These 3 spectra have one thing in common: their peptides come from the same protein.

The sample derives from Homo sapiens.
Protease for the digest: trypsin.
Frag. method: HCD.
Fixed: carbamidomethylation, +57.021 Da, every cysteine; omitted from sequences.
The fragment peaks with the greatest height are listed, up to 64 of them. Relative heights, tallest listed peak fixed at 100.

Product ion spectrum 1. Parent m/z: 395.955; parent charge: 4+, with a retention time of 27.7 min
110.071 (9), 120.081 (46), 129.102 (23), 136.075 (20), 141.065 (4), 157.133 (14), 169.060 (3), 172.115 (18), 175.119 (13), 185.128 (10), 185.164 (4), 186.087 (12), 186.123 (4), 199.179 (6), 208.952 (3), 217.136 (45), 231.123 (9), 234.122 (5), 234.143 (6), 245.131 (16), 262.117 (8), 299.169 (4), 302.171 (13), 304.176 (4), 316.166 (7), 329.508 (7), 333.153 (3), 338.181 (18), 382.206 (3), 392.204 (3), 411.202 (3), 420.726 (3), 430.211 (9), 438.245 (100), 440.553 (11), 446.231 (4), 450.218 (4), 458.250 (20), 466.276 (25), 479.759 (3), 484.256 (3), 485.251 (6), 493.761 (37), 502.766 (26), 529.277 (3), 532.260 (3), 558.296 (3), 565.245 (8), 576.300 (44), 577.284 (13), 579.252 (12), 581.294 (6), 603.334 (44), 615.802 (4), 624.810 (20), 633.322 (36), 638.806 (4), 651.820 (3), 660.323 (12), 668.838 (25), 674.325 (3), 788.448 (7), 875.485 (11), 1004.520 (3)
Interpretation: MLANFESGKHKYR (secure, 99%)
Explained peaks:
ion	m/z
y(7)^2+	438.245
imm. F	120.081
a(2)	217.136
y(9)^2+	576.300
y(4)	603.334
y(8)-H2O^2+	493.761
y(10)^2+	633.322
y(8)^2+	502.766
y(3)	466.276
y(11)^2+	668.838
y(10)-NH3^2+	624.810
imm. Y	136.075
y(2)	338.181
b(2)	245.131
LA-CO internal	157.133
b(5)	577.284
y(1)	175.119
y(4)^2+	302.171
AN internal	186.087
y(11)-NH3^2+	660.323
y(7)	875.485
LA internal	185.128
b(4)	430.211
imm. H	110.071
NF internal	262.117
b(3)	316.166
y(6)	788.448
NF-CO internal	234.122
y(11)^3+	446.231
GK internal	186.123
LAN internal	299.169
ANF internal	333.153
y(8)	1004.520

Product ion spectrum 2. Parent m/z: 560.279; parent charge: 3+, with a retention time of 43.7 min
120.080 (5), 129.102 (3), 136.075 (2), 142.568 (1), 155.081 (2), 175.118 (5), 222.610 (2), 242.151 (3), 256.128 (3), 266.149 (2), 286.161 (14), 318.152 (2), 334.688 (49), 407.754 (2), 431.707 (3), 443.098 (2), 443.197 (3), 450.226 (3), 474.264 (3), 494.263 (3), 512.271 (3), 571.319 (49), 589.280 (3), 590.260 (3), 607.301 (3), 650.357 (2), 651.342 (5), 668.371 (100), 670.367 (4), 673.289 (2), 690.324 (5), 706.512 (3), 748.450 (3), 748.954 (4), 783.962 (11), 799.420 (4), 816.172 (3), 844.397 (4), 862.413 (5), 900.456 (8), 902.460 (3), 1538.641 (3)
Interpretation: QTVMFTATMPPAVER (secure, 99%)
Explained peaks:
ion	m/z
y(6)	668.371
y(5)	571.319
y(6)^2+	334.688
y(5)^2+	286.161
y(8)	900.456
y(1)	175.118
y(6)-NH3	651.342
b(6)-H2O	690.324
imm. F	120.080
b(8)-H2O	862.413
y(7)	799.420
b(5)-NH3	590.260
y(4)	474.264
b(4)-NH3	443.197
b(5)-H2O	589.280
PPA internal	266.149
y(6)-H2O	650.357

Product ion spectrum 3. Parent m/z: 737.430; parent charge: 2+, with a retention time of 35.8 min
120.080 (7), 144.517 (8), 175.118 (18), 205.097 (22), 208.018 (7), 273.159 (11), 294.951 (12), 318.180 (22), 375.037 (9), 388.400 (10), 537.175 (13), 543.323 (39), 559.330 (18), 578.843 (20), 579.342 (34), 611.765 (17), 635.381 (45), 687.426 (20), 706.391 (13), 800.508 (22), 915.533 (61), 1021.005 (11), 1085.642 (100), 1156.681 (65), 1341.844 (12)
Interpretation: GFIAGIDLKQQKR (secure, 99%)
Explained peaks:
ion	m/z
y(9)	1085.642
y(10)	1156.681
b(9)	915.533
y(11)^2+	635.381
y(9)^2+	543.323
b(3)	318.180
y(6)	800.508
b(2)	205.097
y(10)^2+	578.843
y(5)	687.426
b(6)	559.330
y(1)	175.118
imm. F	120.080

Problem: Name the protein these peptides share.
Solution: Probable ATP-dependent RNA helicase DDX23 (DDX23, Q9BUQ8).

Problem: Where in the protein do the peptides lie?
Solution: GFIAGIDLKQQKR (302-314), MLANFESGKHKYR (588-600), QTVMFTATMPPAVER (601-615).

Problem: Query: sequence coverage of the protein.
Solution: They account for 41 of the protein's 820 residues (5%).